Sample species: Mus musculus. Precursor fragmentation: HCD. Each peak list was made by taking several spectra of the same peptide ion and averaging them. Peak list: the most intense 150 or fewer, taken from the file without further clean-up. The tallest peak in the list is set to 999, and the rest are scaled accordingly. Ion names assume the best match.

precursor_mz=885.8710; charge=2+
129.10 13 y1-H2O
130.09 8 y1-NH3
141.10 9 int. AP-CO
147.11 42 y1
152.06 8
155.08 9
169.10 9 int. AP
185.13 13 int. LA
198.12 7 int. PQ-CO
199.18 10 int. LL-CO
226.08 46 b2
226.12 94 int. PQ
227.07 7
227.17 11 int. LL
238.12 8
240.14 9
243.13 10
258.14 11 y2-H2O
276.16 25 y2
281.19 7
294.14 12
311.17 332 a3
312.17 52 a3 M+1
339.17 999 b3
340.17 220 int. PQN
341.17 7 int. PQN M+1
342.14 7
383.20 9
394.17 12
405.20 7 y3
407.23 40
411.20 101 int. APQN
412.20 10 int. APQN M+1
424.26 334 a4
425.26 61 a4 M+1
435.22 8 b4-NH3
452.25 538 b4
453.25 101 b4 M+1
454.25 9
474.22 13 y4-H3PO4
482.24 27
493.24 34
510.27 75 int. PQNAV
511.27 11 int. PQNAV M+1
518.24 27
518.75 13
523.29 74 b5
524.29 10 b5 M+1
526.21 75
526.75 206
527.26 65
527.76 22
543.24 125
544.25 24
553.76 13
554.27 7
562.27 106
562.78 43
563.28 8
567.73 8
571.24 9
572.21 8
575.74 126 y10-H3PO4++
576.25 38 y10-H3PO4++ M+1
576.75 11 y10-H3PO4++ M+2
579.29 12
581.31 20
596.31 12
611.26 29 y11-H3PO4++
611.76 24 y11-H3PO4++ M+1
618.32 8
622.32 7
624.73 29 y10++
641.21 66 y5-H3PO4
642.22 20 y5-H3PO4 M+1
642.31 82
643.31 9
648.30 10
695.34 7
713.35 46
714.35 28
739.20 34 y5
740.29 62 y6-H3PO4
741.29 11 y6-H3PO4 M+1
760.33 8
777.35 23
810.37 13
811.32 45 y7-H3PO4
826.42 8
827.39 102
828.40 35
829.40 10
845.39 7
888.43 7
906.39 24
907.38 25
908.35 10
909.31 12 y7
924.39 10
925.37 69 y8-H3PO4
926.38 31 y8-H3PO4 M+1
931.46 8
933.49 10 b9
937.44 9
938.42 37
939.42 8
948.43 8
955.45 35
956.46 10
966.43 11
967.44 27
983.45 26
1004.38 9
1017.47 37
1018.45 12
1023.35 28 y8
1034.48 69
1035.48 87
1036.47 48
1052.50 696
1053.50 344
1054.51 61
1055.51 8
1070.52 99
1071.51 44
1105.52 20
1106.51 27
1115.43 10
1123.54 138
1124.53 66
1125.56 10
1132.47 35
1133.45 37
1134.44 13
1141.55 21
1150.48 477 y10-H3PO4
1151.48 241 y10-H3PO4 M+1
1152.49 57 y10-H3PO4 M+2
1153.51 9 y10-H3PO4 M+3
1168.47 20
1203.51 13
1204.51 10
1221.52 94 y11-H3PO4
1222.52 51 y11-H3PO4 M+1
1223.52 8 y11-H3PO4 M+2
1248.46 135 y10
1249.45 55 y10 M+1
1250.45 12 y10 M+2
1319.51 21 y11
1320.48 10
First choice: Q[-17.0265]NLLAPQNAVS[+79.9663]S[+79.9663]EEK (99%)
Molecular formula: C68H113N19O32P2 | Monoisotopic mass: 1769.7274 Da | Bond coverage: 11 of 14 | Protein: Osteopontin (Spp1, P10923)